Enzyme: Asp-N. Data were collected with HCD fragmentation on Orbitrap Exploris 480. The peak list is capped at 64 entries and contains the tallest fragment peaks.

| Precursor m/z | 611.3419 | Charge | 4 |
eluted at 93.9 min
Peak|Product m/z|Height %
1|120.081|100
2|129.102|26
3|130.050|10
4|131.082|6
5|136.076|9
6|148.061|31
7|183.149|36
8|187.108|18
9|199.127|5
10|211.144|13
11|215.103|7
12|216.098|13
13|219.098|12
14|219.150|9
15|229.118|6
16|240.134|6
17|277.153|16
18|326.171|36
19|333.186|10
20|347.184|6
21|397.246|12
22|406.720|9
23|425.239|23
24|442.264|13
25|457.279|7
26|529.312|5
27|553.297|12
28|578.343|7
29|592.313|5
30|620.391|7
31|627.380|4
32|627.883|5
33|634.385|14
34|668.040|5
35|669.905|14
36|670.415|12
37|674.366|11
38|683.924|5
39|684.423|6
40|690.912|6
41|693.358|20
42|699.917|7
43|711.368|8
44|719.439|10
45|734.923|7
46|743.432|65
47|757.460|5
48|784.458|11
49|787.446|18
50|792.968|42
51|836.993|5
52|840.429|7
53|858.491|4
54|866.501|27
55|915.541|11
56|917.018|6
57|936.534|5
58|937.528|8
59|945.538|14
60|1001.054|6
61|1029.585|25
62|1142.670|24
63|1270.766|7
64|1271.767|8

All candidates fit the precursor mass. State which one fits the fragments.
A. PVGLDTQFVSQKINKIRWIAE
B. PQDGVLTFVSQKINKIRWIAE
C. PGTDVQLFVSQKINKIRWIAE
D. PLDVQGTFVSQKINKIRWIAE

(D)
Matched ions (b and y): 13 for A, 14 for B, 13 for C and 19 for D.

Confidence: 99%
Ion assignments:
y1	148.061
y2	219.098
y5	674.366
y6	787.446
y7	915.541
y8	1029.585
y9	1142.670
y10	1270.766
y11(2+)	699.917
y12(2+)	743.432
y13(2+)	792.968
y14(2+)	866.501
y15(2+)	917.018
y16(2+)	945.538
b2	211.144
b3	326.171
b4	425.239
b5	553.297
b7	711.368
y1-H2O	130.050
y11-H2O(2+)	690.912
y12-NH3(2+)	734.923
y13-NH3(2+)	784.458
y16-H2O(2+)	936.534
y17-NH3(2+)	1001.054
b6-H2O	592.313
b7-H2O	693.358
b8-H2O	840.429
a2	183.149
a4	397.246
internal-VS	187.108
internal-DV	215.103
internal-SQ	216.098
internal-LD	229.118
internal-SQKI	457.279
imm F	120.081
y10+i	1271.767